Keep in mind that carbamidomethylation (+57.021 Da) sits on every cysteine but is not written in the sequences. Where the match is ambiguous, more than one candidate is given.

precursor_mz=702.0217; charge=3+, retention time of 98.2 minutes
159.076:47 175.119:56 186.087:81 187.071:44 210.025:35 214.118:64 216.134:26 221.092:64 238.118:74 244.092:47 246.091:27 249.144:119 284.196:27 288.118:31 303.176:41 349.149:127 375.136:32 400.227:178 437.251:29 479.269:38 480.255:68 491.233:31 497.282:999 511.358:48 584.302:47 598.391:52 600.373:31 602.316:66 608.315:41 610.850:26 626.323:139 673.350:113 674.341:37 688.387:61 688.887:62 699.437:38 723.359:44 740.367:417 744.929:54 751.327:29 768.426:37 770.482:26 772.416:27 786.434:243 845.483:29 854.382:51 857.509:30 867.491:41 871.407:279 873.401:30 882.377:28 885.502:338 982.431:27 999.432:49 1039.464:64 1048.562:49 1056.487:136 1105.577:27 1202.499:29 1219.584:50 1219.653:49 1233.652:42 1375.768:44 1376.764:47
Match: DATSKVALVYGQMNEPPGAR
P(correct): 99%
PTMs: none | Molecular formula: C90H146N26O30S | Precursor error: +0.7 ppm | Intensity explained: 78% | Cleavages seen: 15 of 19 | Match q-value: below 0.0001 | Neutral mass: 2103.043 Da | Order not shown by the fragments: D1-A2, S4-V6, G18-A19
Matched peaks:
a(2): 159.076
y(1): 175.119
int. GQ: 186.087
b(2): 187.071
int. SK: 216.134
int. YG: 221.092
int. NE: 244.092
int. MN: 246.091
y(5)²⁺: 249.144
int. VAL: 284.196
b(3): 288.118
y(3): 303.176
int. YGQ: 349.149
y(4): 400.227
y(5)-NH3: 480.255
y(9)-H2O²⁺: 491.233
y(5): 497.282
b(6)-H2O: 584.302
b(6): 602.316
y(6)-H2O: 608.315
y(6): 626.323
b(7): 673.350
y(7): 740.367
b(8)-H2O: 768.426
b(8): 786.434
y(8)-NH3: 854.382
a(9): 857.509
b(9)-H2O: 867.491
y(8): 871.407
b(9): 885.502
y(9)-NH3: 982.431
y(10)-NH3: 1039.464
b(10): 1048.562
y(10): 1056.487
b(11): 1105.577
b(12): 1233.652

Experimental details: The study's record names Homo sapiens and Mus musculus. The protease here was trypsin. The mass spectrometer was Q Exactive.